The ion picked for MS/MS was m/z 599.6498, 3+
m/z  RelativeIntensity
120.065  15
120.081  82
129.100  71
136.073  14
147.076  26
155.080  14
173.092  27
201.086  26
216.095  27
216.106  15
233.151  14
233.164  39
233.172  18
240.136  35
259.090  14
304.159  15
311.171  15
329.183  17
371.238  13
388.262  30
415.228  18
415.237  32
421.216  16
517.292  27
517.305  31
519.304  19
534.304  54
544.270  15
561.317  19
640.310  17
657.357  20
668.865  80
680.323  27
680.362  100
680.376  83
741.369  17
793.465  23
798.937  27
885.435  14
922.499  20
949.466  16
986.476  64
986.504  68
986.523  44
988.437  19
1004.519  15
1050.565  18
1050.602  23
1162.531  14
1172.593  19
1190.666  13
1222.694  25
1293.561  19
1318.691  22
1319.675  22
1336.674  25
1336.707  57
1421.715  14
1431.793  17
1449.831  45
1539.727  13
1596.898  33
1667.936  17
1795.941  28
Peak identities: 120.081 immonium F | 136.073 immonium Y | 147.076 y1+ | 173.092 a2+ | 201.086 b2+ | 311.171 int INT-H2O | 329.183 int INT | 371.238 y3-NH3+ | 388.262 y3+ | 415.237 int NTAK | 421.216 int YEK | 517.292 y4+ | 534.304 int KEIY | 561.317 y9++ | 668.865 y11++ | 680.362 y5+ | 793.465 y6+ | 798.937 y13++ | 922.499 y7+ | 986.504 b9-H2O+ | 1004.519 b9+ | 1050.565 y8+ | 1222.694 y10+ | 1318.691 y11-H2O+ | 1319.675 y11-NH3+ | 1336.707 y11+ | 1431.793 y12-H2O+ | 1449.831 y12+ | 1596.898 y13+ | 1667.936 y14+
Matches:
  EAFINTAKEIYEKIQ, 0.99
Precursor error: -4.5 ppm; Explained intensity: 54%; Backbone bonds with an ion: 13 of 14; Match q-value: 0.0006; Protein: Ras-related protein Rab-2A (RAB2A, P61019); Measured neutral mass: 1795.928 Da

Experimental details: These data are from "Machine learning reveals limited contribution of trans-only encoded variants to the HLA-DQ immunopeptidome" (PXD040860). Source species: Homo sapiens. Conditions of this sample: run type: fraction series; strain: IHW09060; material: HLA-homozygous B lymphoblastoid cells; medium: RPMI with 15% fetal bovine serum and sodium pyruvate; extract: HLA-DQ-bound peptides (SPVL3 antibody affinity eluate); fraction: RP-HPLC fraction 24. The samples were not digested with a protease. Mass spectrometer used: TripleTOF 5600.